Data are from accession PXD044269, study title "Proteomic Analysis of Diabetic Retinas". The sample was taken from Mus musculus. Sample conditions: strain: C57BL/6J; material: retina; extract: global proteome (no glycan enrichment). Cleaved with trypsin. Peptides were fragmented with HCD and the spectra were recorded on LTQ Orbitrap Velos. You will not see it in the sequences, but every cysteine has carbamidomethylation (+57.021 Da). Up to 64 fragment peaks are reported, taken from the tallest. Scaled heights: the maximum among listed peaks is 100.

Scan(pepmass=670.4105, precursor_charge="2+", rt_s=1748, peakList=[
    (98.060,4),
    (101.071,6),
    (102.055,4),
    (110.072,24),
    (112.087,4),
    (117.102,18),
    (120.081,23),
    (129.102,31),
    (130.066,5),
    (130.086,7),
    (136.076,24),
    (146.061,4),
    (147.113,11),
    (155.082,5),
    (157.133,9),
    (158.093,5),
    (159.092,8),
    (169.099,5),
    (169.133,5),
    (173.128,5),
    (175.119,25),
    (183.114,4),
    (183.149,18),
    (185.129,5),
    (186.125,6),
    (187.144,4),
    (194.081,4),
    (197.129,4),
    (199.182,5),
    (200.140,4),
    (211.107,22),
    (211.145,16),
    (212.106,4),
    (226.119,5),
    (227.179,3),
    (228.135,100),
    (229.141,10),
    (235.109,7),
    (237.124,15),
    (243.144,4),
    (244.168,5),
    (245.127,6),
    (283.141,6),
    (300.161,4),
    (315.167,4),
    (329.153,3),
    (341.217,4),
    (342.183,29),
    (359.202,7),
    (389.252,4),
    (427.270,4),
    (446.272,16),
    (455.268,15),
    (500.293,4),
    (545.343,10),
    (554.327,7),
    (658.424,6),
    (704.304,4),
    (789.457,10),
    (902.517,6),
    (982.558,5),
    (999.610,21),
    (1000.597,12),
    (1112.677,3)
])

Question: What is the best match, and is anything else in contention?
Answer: VQIPIMLVGNKK
Posterior probability: 99%
Close rivals: nothing close

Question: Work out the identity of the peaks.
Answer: 228.135 b2; 129.102 y1-H2O; 342.183 internal PIM; 211.107 b2-NH3; 999.610 y9; 446.272 y4; 455.268 internal IPIM; 147.113 y1; 789.457 y7; 545.343 y5; 130.086 y1-NH3; 101.071 Imm-Q; 658.424 y6; 982.558 y9-NH3; 200.140 a2; 341.217 b3; 389.252 y3; 1112.677 y10

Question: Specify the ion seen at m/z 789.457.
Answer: The peak at m/z 789.457 is y7: the last 7 residues (MLVGNKK), charge 1+.

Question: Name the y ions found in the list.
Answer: y1, y3, y4, y5, y6, y7, y9 and y10.